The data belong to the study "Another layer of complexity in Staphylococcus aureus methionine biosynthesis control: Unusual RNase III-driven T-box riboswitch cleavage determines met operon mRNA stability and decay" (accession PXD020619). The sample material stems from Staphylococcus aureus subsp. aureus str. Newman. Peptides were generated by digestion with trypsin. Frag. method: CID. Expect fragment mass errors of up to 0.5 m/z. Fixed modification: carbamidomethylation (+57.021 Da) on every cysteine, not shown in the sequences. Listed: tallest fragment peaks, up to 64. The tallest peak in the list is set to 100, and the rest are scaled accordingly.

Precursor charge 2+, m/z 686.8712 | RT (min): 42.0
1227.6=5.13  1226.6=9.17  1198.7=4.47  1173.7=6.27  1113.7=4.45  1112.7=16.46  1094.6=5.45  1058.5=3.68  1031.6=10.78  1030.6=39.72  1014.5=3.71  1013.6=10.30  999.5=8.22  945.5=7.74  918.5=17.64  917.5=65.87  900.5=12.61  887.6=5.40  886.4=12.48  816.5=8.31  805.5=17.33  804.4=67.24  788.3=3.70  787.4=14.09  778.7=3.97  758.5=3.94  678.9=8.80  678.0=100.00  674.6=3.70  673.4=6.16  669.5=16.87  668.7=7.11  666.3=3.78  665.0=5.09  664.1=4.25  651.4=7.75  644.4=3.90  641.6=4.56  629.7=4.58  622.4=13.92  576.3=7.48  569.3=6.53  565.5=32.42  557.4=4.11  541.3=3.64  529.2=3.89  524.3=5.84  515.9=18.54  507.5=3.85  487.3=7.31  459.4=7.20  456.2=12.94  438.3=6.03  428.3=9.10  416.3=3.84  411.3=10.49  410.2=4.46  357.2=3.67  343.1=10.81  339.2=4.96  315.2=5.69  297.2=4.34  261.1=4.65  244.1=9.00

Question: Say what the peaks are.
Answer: 244.1 (b(3)), 315.2 (a(4)), 343.1 (b(4)), 416.3 (y(3)), 428.3 (a(5)), 438.3 (b(5)-H2O), 456.2 (b(5)), 459.4 (y(7)(2+)), 515.9 (y(8)(2+)), 541.3 (a(6)), 565.5 (y(9)(2+)), 569.3 (b(6)), 576.3 (y(4)), 666.3 (b(7)-NH3), 673.4 (y(5)-NH3), 678.0 (p-H2O(2+)), 787.4 (y(6)-NH3), 788.3 (y(6)-NH3 13C), 804.4 (y(6)), 805.5 (y(6) 13C), 900.5 (y(7)-NH3), 917.5 (y(7)), 918.5 (y(7) 13C), 1013.6 (y(8)-NH3), 1014.5 (y(8)-NH3 13C), 1030.6 (y(8)), 1031.6 (y(8) 13C), 1112.7 (y(9)-NH3), 1113.7 (y(9)-NH3 13C), 1198.7 (b(11))

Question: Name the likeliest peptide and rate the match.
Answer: GGEVLLNNCLKR
Probability correct: 0.99

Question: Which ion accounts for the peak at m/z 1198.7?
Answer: At m/z 1198.7 the ion is b(11), which denotes the first 11 residues (GGEVLLNNCLK), charge 1+.

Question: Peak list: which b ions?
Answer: b3, b4, b5, b6 and b11.

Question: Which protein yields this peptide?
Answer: Uncharacterized protein (NWMN_0575, A0A0H3K6J3), residues 242 to 253.